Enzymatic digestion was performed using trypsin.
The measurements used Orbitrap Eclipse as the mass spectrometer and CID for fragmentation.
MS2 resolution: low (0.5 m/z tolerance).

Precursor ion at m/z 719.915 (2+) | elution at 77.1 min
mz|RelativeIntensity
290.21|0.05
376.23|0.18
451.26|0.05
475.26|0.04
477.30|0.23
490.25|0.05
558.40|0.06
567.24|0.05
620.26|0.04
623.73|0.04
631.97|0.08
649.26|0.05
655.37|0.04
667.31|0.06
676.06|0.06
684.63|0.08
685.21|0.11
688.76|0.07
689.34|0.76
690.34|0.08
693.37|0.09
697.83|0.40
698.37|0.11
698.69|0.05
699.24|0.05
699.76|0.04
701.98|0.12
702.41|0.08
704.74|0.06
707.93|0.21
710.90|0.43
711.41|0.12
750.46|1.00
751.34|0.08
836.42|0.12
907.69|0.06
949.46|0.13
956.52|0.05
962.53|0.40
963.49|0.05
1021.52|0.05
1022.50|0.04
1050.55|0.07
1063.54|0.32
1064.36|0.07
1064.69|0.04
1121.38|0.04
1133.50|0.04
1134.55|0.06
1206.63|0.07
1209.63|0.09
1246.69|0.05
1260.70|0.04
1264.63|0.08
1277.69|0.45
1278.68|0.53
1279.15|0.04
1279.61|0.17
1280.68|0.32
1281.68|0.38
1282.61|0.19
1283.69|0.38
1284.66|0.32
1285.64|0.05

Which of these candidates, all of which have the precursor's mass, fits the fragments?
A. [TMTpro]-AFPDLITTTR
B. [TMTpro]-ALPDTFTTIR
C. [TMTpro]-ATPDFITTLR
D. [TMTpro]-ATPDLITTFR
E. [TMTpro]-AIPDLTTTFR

C = [TMTpro]-ATPDFITTLR.

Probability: 0.99
Explained peaks: 750.46 y6, 689.34 b4, 710.90 parent-H2O++, 962.53 y8, 1063.54 y9, 477.30 b2, 376.23 b1, 949.46 b6, 836.42 b5, 751.34 y6 isotope, 1264.63 b9, 690.34 b4 isotope, 1050.55 b7, 1064.36 y9 isotope, 1246.69 b9-H2O, 963.49 y8 isotope, 490.25 y4, 1133.50 b8-H2O